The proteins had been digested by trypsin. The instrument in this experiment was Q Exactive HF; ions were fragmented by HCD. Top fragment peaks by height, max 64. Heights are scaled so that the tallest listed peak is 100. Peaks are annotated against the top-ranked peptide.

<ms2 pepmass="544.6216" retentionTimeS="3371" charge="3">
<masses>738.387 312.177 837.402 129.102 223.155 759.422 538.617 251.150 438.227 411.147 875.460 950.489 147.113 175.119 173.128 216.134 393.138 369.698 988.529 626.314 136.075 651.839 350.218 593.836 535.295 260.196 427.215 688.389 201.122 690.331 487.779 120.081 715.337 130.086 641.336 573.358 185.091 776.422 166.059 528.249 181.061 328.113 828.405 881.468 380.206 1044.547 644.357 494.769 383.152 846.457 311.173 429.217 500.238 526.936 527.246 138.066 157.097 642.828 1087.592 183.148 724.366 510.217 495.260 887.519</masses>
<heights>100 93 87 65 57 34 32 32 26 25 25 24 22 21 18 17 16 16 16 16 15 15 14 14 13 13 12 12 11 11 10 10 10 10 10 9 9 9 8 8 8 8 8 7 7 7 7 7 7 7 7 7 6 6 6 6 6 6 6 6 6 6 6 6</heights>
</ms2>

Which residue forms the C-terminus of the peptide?
Arginine, written R.

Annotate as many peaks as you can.
738.387 y6
312.177 y2
538.617 prec-18^3
438.227 y7^2
175.119 y1
369.698 y6^2
988.529 y8
626.314 b6-18
651.839 b12-18^2
350.218 int(VIH)
593.836 y10^2
535.295 y9-18^2
427.215 int(PLTD)
641.336 y5
528.249 y4
328.113 b3-17
644.357 y11^2
494.769 y8^2
429.217 y7-18^2
527.246 b5-18
1087.592 y9

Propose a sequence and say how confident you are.
#1 QDTTVVIHPLTDHR (confidence 0.99)